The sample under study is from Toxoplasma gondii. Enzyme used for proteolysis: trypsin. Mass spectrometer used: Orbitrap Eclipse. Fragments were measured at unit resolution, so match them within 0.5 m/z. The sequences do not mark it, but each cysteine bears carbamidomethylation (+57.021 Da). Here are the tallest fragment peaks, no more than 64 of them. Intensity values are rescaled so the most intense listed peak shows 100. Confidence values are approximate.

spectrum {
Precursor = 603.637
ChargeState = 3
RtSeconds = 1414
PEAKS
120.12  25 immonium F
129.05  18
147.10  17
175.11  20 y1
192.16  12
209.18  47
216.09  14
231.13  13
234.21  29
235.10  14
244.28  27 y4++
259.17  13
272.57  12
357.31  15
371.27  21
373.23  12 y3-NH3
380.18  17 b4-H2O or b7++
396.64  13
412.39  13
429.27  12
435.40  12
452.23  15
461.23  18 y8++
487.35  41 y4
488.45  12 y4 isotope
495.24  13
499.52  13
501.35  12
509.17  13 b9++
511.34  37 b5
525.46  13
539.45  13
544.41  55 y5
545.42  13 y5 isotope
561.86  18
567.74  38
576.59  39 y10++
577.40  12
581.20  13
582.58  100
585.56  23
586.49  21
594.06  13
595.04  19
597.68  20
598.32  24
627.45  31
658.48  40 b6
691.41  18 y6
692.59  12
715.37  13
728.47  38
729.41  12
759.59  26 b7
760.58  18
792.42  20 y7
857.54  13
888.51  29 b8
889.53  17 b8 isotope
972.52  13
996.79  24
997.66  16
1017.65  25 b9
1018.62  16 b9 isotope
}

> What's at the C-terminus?
Arginine [R].

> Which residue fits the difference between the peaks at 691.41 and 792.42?
Gap of 101.01 observed, consistent with residue mass 101.05 for threonine (T).

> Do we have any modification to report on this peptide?
Yes, specifically oxidation on M11.

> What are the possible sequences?
* RGPSLFTEETM[Oxidation]GPSKR (0.99)

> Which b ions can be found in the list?
b5, b6, b7, b8 and b9.